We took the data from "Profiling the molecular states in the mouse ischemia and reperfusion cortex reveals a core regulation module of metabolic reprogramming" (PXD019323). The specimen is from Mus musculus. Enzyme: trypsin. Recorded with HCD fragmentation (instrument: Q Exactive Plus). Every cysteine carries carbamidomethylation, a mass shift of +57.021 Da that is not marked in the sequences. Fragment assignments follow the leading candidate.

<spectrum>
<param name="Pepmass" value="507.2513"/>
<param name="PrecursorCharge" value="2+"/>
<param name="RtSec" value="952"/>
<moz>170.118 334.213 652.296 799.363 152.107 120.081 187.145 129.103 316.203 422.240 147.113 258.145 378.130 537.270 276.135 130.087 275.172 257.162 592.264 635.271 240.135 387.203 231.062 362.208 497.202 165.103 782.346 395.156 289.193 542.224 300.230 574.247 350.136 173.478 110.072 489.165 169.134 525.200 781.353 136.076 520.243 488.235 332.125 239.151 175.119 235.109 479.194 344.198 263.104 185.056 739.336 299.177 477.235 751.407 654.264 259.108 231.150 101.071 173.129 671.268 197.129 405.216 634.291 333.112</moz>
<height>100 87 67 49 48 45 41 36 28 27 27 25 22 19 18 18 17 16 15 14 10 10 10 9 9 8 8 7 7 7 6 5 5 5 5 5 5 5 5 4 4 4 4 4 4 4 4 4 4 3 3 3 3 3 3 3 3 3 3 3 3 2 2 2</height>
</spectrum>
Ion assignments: imm Q 101.071, imm F 120.081, y1-H2O 129.103, y1-NH3 130.087, y1 147.113, a1 187.145, internal DD 231.062, internal FD-CO 235.109, y2-H2O 257.162, y2-NH3 258.145, internal FD 263.104, y2 275.172, internal FQ 276.135, a2 334.213, b2-H2O 344.198, b2 362.208, internal FDD 378.130, y3-NH3 405.216, y3 422.240, b3 477.235, y4-NH3 520.243, internal FDDF 525.200, y4 537.270, b4-H2O 574.247, b4 592.264, y5-H2O 634.291, y5-NH3 635.271, y5 652.296, b5 739.336, y6-H2O 781.353, y6 799.363
Rank 1: K(+86.04)FDDFQK, probability 0.90
PTMs: hydroxyisobutyrylation on K1 | Error: +1.5 ppm | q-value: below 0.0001 | Species: Mus musculus | Measured neutral mass: 1012.488 Da | Order not fixed by the main ion series: none